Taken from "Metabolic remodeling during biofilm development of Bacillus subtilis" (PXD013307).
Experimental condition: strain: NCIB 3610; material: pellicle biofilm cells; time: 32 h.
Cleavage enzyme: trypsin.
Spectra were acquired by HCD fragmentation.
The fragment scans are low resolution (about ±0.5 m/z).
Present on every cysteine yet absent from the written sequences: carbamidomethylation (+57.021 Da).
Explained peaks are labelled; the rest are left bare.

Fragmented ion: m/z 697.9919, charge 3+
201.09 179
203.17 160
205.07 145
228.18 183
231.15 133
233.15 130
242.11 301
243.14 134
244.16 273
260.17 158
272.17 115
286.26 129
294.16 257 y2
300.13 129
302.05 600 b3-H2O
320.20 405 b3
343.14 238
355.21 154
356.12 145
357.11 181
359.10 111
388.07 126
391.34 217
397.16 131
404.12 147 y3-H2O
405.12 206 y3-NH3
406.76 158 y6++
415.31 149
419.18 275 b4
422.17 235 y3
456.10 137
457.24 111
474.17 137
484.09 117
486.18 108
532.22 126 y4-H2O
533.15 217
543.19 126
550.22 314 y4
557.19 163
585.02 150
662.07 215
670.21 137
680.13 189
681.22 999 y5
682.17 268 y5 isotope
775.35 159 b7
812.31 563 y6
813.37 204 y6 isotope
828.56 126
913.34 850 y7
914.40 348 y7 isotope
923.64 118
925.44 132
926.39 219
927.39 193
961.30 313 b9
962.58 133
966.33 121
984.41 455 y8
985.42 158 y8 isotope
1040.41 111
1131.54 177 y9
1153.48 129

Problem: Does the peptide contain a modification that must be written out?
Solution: No.

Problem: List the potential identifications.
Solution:
* STMVQDIGEFATMMQQFK: 0.99